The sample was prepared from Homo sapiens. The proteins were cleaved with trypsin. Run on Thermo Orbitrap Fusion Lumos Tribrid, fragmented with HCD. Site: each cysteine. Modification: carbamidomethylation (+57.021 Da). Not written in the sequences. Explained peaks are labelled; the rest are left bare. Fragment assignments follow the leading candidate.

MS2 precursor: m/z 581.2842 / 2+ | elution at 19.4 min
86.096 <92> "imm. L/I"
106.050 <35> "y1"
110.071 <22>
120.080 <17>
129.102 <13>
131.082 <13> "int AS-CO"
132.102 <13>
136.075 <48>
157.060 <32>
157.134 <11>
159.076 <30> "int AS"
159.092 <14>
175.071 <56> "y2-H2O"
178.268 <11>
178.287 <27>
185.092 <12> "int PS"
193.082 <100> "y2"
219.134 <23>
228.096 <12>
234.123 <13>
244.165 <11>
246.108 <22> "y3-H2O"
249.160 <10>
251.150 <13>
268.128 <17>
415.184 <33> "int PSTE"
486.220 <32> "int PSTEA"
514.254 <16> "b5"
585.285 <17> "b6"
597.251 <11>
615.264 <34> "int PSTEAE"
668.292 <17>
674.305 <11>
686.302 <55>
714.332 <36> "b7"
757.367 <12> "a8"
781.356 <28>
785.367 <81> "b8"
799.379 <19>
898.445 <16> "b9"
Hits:
1. VPSTEAEALASS (confidence 99%)
Modified residues: none
Molecular formula: C48H80N12O21
Calculated monoisotopic mass: 1160.5561 Da
Mass error: -1.9 ppm
Backbone bonds with an ion: 7 of 11
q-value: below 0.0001
Protein: Rab GDP dissociation inhibitor beta (GDI2, P50395)
Residues: 119-130
Neutral mass: 1160.554 Da
Peptide ends: one end was not made by the enzyme